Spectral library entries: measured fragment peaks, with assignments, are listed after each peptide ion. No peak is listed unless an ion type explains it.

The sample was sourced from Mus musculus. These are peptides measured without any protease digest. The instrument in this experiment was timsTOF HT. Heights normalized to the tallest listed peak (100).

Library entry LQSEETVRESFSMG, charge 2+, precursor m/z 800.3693
242.149 | 40.1 (b2)
294.110 | 79.7 (y3)
329.182 | 60.4 (b3)
458.229 | 35.6 (b4)
587.272 | 37.4 (b5)
679.800 | 43.7 (y12++)
688.327 | 100.0 (b6)
734.819 | 37.4 (y13-H2O++)
813.357 | 48.7 (y7)
943.474 | 36.5 (b8)
1159.571 | 45.5 (b10)
1358.588 | 46.4 (y12)
Probability correct: 99%

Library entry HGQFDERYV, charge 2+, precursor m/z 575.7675
281.148 | 12.2 (y2)
305.134 | 14.3 (b3-H2O)
323.147 | 9.8 (b3)
435.698 | 17.3 (b7++)
470.212 | 10.2 (b4)
566.295 | 100.0 (y4)
566.764 | 39.3 (precursor-H2O++)
585.239 | 36.4 (b5)
828.399 | 8.9 (y6)
853.356 | 10.8 (b7-NH3)
956.448 | 28.4 (y7)
1013.467 | 68.2 (y8)
Probability correct: 99%

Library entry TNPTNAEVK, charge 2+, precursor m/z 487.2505
216.096 | 4.1 (b2)
246.182 | 3.4 (y2)
313.148 | 3.3 (b3)
357.207 | 1.0 (y3-H2O)
371.189 | 1.3 (y7-NH3++)
375.225 | 2.2 (y3)
379.706 | 32.3 (y7++)
384.188 | 5.8 (int. PTNA)
414.197 | 2.2 (b4)
416.178 | 2.7 (int. TNAE)
446.260 | 3.8 (y4)
513.233 | 13.9 (int. PTNAE)
560.304 | 11.5 (y5)
612.300 | 11.5 (int. PTNAEV)
643.340 | 1.2 (y6-H2O)
661.352 | 25.0 (y6)
740.397 | 4.4 (y7-H2O)
741.380 | 2.0 (y7-NH3)
758.406 | 100.0 (y7)
Probability correct: 99%

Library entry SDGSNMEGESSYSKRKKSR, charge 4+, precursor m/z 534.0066
409.569 | 13.4 (y10+++)
443.155 | 12.4 (b5-H2O)
452.587 | 20.0 (y11+++)
471.591 | 10.8 (y12+++)
526.819 | 27.0 (y8++)
570.333 | 21.3 (y9++)
613.850 | 26.5 (y10++)
644.321 | 50.5 (y17+++)
678.368 | 12.4 (y11++)
682.660 | 12.0 (y18+++)
706.887 | 48.1 (y12++)
707.385 | 77.0 (y12++ isotope)
771.408 | 100.0 (y13++)
836.927 | 14.6 (y14++)
Probability correct: 99%

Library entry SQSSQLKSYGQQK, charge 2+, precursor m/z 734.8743
216.097 | 13.6 (b2)
303.126 | 12.2 (b3)
386.201 | 10.4 (y3-NH3)
403.227 | 8.8 (y3)
416.209 | 14.1 (int. SSQL)
443.228 | 10.8 (y4-NH3)
460.253 | 33.3 (y4)
500.210 | 18.3 (b5-H2O)
518.213 | 10.6 (b5)
540.295 | 17.3 (y9++)
575.308 | 12.6 (y10-NH3++)
583.809 | 20.1 (y10++)
606.287 | 11.7 (y5-NH3)
613.293 | 26.3 (b6-H2O)
623.312 | 25.5 (y5)
627.328 | 69.0 (y11++)
631.303 | 42.0 (b6)
682.834 | 8.9 (y12-NH3++)
692.339 | 12.2 (y6-H2O)
710.349 | 67.4 (y6)
725.870 | 58.5 (precursor-H2O++)
726.364 | 100.0 (precursor-NH3++)
821.409 | 8.9 (y7-NH3)
838.444 | 27.3 (y7)
934.506 | 12.4 (y8-NH3)
951.522 | 10.9 (y8)
991.475 | 10.2 (b9-H2O)
1166.611 | 50.5 (y10)
1253.659 | 12.6 (y11)
Probability correct: 99%